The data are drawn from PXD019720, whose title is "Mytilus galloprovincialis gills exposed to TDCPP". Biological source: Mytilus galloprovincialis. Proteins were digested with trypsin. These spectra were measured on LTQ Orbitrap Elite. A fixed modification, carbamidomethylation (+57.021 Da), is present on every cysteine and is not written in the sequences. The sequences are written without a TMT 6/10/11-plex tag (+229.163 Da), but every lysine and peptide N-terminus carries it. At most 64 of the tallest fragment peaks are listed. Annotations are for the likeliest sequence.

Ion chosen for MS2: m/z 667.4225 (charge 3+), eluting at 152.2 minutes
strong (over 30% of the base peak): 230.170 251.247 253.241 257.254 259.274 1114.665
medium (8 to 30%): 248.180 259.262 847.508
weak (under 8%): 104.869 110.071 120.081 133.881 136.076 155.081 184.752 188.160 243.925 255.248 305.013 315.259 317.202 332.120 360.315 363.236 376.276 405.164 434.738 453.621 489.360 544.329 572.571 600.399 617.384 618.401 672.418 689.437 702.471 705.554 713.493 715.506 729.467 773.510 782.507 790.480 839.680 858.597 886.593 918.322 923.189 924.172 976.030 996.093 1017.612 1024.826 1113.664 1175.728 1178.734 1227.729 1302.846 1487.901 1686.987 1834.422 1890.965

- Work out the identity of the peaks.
  m/z 376.276: y(1) +K
m/z 489.360: y(2) +L
m/z 618.401: y(3) +E
m/z 689.437: y(4) +A
m/z 790.480: y(5) +T
m/z 847.508: y(6) +G
m/z 1017.612: y(8) +GI
m/z 1114.665: y(9) +P
m/z 773.510: b(2) +WK
m/z 886.593: b(3) +I
m/z 672.418: y(4)-NH3
m/z 858.597: a(3)
m/z 230.170: intact tag

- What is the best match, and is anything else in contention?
  WKIPGIGTAELK
P(correct): 99%
Could also be: none in contention

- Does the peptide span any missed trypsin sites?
  1 found, after K2.

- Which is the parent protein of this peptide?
  CS domain-containing protein (MGAL_10B087262, A0A8B6DHH4), residues 35 to 46.

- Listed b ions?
  b2 and b3.